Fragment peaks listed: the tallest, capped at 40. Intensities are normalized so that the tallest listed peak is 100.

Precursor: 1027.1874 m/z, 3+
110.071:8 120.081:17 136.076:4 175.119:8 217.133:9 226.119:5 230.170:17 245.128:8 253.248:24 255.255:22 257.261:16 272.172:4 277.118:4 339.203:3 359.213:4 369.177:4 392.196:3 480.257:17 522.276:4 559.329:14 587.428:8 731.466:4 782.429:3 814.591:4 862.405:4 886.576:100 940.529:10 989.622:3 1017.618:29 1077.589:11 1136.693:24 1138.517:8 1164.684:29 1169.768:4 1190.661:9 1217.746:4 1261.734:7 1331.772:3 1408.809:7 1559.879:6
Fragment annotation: 120.081 immonium F | 136.076 immonium Y | 175.119 y1+ | 217.133 internal FP-CO | 230.170 cleaved tag | 245.128 internal FP | 277.118 internal FE | 392.196 y3-NH3+ | 480.257 y4+ | 587.428 b1+ | 862.405 y8+ | 886.576 b4+ | 989.622 a5+ | 1017.618 b5+ | 1136.693 a6+ | 1138.517 y10+ | 1164.684 b6+ | 1261.734 b7+ | 1408.809 b8+
Potential peptides:
1) (+229.16)-K(+229.16)IADMFPFFEGTVFEN(-17.03)GIDAAYR (very low, 35%)
Neutral mass: 3078.540 Da

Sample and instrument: Species of origin: Lathyrus oleraceus subsp. oleraceus. Protein isolate from pea seeds, TMT labelling, fractionation into 8 fractions per plex, LC-MS/MS on Q Exactive. Digestion: trypsin. What were the spectra measured on? Q Exactive.